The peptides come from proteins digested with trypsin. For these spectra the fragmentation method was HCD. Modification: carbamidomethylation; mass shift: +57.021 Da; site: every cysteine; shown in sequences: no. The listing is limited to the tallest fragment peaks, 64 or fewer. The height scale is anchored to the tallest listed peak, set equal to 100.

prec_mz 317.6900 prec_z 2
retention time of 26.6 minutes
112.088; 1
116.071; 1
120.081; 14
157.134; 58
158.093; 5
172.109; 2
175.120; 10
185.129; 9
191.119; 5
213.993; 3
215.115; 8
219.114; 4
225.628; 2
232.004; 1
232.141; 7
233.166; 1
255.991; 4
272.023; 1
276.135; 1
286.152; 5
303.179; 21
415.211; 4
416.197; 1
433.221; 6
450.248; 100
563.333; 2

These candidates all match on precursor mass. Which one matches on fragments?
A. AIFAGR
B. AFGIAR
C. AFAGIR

Answer: A

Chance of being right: 99%
Peak assignments: 450.248 is y4; 157.134 is a2; 303.179 is y3; 120.081 is immonium F; 175.120 is y1; 185.129 is b2; 215.115 is y2-NH3; 232.141 is y2; 433.221 is y4-NH3; 158.093 is y1-NH3; 286.152 is y3-NH3; 191.119 is internal-FA-CO; 219.114 is internal-FA; 225.628 is y4^2; 563.333 is y5; 276.135 is internal-FAG; 112.088 is immonium R-NH3